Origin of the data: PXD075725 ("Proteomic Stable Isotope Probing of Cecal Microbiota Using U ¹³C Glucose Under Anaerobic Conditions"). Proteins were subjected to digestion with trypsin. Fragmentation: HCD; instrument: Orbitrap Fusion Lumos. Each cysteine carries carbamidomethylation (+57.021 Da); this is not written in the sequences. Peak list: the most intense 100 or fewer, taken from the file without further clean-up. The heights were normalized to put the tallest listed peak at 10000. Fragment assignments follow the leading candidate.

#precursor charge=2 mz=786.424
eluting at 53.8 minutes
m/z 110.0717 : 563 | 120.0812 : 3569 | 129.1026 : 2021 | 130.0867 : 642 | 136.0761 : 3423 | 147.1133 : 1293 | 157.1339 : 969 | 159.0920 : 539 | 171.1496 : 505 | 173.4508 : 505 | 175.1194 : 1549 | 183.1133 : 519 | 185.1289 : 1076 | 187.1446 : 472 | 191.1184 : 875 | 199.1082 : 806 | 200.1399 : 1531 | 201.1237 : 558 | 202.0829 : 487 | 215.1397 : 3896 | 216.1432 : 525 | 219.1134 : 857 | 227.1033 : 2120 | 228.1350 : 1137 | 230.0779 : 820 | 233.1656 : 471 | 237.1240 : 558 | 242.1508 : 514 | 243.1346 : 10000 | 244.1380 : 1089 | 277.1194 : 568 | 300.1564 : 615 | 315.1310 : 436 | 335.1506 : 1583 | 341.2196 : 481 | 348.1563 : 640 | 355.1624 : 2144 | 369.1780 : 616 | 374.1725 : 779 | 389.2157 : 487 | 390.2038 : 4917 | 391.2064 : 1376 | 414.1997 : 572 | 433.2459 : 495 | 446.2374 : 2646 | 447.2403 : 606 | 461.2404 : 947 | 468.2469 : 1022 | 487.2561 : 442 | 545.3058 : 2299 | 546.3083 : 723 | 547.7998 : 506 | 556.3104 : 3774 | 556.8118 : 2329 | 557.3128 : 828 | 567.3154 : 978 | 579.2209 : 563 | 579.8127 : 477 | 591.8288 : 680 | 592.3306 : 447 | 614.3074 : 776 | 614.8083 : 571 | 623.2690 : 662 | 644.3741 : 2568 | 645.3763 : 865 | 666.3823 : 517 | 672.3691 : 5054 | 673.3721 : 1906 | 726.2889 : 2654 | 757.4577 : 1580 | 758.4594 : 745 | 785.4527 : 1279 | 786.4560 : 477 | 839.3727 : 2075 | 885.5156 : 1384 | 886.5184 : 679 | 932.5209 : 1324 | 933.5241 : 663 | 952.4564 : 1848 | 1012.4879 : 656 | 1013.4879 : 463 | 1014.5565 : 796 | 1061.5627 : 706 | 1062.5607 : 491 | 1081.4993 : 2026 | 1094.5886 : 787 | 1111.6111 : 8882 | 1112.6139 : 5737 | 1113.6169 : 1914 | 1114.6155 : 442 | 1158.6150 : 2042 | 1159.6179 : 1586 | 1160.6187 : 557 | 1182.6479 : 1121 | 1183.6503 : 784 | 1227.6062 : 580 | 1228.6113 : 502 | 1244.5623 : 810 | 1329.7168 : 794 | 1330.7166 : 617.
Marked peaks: 147.1133: y1+ +K, 389.2157: y4+ +NGA, 446.2374: y5+ +G, 545.3058: y6+ +V, 644.3741: y7+ +V, 757.4577: y8+ +I, 885.5156: y9+ +Q, 1014.5565: y10+ +E, 1111.6111: y11+ +P, 556.3104: y11++, 1182.6479: y12+ +A, 591.8288: y12++, 1329.7168: y13+ +F, 243.1346: b2+ +IE, 390.2038: b3+ +F, 461.2404: b4+ +A, 129.1026: y1-H2O+, 130.0867: y1-NH3+, 200.1399: y2-H2O+, 201.1237: y2-NH3+, 1094.5886: y11-NH3+, 547.7998: y11-NH3++, 215.1397: a2+, 433.2459: a4+, 191.1184: int FA-CO, 199.1082: int PE-CO, 219.1134: int FA, 227.1033: int PE, 242.1508: int QI, 277.1194: int EF, 341.2196: int QIV, 348.1563: int EFA, 355.1624: int PEQ, 468.2469: int PEQI, 567.3154: int PEQIV, 666.3823: int PEQIVV, 120.0812: imm F, 216.1432: a2+ M+1, 244.1380: b2+ M+1, 391.2064: b3+ M+1, 447.2403: y5+ M+1, 546.3083: y6+ M+1, 556.8118: y11++ M+1, 557.3128: y11++ M+2, 592.3306: y12++ M+1, 645.3763: y7+ M+1, 758.4594: y8+ M+1, 886.5184: y9+ M+1, 1112.6139: y11+ M+1, 1113.6169: y11+ M+2, 1114.6155: y11+ M+3, 1183.6503: y12+ M+1, 1330.7166: y13+ M+1
ID: IEFAPEQIVVGNGAK
Posterior probability: 99%
PTMs: none
Elemental formula: C71H114N18O22
Calculated monoisotopic mass: 1570.8355 Da
Bonds covered: 11 of 14
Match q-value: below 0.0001
Observed mass: 1570.833 Da
Stretches of unproven order: I1-E2, N12-A14